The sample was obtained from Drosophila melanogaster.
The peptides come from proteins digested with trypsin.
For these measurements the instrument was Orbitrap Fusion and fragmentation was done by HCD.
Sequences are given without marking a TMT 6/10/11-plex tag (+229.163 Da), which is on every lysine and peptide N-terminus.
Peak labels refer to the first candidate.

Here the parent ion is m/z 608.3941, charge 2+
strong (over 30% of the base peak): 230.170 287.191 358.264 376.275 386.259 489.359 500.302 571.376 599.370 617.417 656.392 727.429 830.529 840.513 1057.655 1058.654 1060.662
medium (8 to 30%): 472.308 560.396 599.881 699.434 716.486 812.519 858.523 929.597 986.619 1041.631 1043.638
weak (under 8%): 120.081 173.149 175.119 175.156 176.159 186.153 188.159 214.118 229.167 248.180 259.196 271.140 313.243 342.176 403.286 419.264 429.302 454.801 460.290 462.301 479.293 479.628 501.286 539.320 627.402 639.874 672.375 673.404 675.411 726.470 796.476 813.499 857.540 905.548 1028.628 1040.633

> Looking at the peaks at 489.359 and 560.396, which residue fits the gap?
Gap: 71.037 | Match: alanine (A) | Residue mass: 71.037

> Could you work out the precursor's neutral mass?
Evaluating 2 × (m/z − 1.00728) gives 1214.774 Da.

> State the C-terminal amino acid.
K (lysine).

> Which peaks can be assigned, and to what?
y1 +K (376.275); y2 +L (489.359); y3 +A (560.396); y4 +G (617.417); y5 +V (716.486); y6 +N (830.529); y7 +V (929.597); b1 +G (287.191); b2 +V (386.259); b3 +N (500.302); b4 +V (599.370); b5 +G (656.392); b6 +A (727.429); b7 +L (840.513); y6-NH3 (813.499); a1 (259.196); a2 (358.264); a3 (472.308); a4 (571.376); a6 (699.434); a7 (812.519); precursor-NH3(2+) (599.881); int(VN) (214.118); int(NVG) (271.140); int(NVGA) (342.176); intact tag (230.170)

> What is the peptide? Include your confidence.
GVNVGALK (confidence 99%)

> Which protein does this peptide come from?
ER membrane protein complex subunit 1 (EMC1, Q9VHY6), residues 34 to 41.